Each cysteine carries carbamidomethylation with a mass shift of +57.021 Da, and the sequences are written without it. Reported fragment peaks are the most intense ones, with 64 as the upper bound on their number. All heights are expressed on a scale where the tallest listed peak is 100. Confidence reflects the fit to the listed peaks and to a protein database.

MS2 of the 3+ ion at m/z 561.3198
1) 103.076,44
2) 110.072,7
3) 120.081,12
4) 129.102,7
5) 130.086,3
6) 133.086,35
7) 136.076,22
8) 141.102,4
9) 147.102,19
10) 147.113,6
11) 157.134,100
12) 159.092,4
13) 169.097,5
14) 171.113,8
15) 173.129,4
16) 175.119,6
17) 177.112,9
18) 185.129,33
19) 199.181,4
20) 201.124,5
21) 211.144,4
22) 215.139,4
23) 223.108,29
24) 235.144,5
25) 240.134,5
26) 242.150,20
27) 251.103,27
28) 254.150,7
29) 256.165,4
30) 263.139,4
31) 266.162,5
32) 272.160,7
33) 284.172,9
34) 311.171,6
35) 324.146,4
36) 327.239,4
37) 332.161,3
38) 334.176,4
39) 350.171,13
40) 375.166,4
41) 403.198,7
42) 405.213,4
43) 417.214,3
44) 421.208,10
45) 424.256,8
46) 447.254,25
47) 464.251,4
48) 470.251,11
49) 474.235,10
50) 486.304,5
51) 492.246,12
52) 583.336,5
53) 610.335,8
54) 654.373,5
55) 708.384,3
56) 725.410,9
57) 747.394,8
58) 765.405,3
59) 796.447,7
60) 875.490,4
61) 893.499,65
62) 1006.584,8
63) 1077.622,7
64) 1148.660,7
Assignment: AISYVAALPAAALWHK - secure, 99%
Formula: C81H124N20O19
Mass error: +1.4 ppm
Matched intensity: 74%
Source protein: Antigen peptide transporter 1 (Tap1, P21958)
Residues: 117-132
Species: Mus musculus
Measured neutral mass: 1680.938 Da
Fragment ions:
  110.072 immonium H
  129.102 y1-H2O+
  130.086 y1-NH3+
  136.076 immonium Y
  141.102 int PA-CO
  147.113 y1+
  157.134 a2+
  159.092 immonium W
  169.097 int PA
  171.113 int VA
  173.129 int IS-CO
  185.129 b2+
  201.124 int IS
  211.144 int LP
  223.108 int SY-CO
  235.144 int YV-CO
  240.134 int PAA
  242.150 int VAA
  251.103 int SY
  254.150 b3-H2O+
  256.165 int AAL
  263.139 int YV
  266.162 y2-H2O+
  272.160 b3+
  284.172 y2+
  311.171 int PAAA
  324.146 int WH
  332.161 int SYV-H2O
  334.176 int YVA
  350.171 int SYV
  405.213 int YVAA
  417.214 b4-H2O+
  421.208 int SYVA
  424.256 int PAAAL
  447.254 y8++
  470.251 y3+
  583.336 y4+
  610.335 int PAAALW
  654.373 y5+
  708.384 y6-NH3+
  725.410 y6+
  796.447 y7+
  893.499 y8+
  1006.584 y9+
  1077.622 y10+
  1148.660 y11+

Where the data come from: Species: Mus musculus. Experimental condition: strain: T. gondii ME49 expressing GFP and luciferase; material: bone marrow-derived dendritic cells; treatment: Toxoplasma gondii infection; time: 2 h post-infection. Peptides were produced with trypsin as the protease. Acquired on Q Exactive HF with HCD.